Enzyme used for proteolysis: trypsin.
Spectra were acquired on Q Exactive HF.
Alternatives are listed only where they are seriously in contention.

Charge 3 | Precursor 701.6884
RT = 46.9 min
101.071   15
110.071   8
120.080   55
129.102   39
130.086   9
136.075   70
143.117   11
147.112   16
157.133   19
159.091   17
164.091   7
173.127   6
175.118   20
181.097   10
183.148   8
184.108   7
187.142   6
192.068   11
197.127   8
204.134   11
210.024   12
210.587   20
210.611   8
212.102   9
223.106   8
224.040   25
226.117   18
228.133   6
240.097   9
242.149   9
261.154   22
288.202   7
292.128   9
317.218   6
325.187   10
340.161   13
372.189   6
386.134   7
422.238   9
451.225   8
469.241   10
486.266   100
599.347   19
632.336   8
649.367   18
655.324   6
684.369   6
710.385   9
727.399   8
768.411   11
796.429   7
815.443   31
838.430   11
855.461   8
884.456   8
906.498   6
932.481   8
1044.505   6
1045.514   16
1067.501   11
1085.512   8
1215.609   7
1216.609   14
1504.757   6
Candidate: NPPLNLFSDSYQQLPQNK (0.99)
Formula: C94H143N25O30 | Share of listed intensity explained: 59% | Measured neutral mass: 2102.043 Da | Residues whose order the peaks leave open: N1-P2, P3-L4, N5-L6, S8-S10, P15-Q16
Ions assigned: 101.071 imm. Q; 120.080 imm. F; 129.102 y1-H2O; 130.086 y1-NH3; 136.075 imm. Y; 147.112 y1; 184.108 a2; 212.102 b2; 226.117 internal-PQ; 228.133 internal-LN; 242.149 internal-QL; 261.154 y2; 292.128 b3-NH3; 325.187 internal-PLN; 340.161 internal-PQN; 372.189 y3-NH3; 422.238 b4; 469.241 y4-NH3; 486.266 y4; 599.347 y5; 632.336 b6-NH3; 649.367 b6; 710.385 y6-NH3; 727.399 y6; 796.429 b7; 838.430 y7-NH3; 855.461 y7; 1067.501 b10-H2O; 1085.512 b10